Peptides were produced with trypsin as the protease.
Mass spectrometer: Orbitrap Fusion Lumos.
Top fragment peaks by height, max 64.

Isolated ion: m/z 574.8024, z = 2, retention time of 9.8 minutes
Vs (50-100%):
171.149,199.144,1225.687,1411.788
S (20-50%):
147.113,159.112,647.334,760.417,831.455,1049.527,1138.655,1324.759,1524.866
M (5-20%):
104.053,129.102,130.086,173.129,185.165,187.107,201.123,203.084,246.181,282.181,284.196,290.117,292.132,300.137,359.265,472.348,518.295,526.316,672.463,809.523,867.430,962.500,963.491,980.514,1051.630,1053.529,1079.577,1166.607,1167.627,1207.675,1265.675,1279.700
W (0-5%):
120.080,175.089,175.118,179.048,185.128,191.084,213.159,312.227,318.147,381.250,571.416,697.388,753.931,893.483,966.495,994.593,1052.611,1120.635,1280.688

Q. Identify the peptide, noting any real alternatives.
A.
1. VSMALEETLR (99%)

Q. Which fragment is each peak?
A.
104.053	imm. M
159.112	a(2)
175.118	y(1)
187.107	b(2)
290.117	int. SMA
300.137	b(3)-H2O
318.147	b(3)
518.295	y(4)
647.334	y(5)
760.417	y(6)
831.455	y(7)
962.500	y(8)
1049.527	y(9)

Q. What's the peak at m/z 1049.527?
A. Ion y(9) is the peak at m/z 1049.527: the last 9 residues (SMALEETLR), charge 1+.

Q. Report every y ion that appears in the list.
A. y1, y4, y5, y6, y7, y8 and y9.

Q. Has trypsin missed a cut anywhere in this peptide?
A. Count: 0.

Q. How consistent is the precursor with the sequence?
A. Referenced to the computed m/z of 574.8026, the error is -0.4 ppm.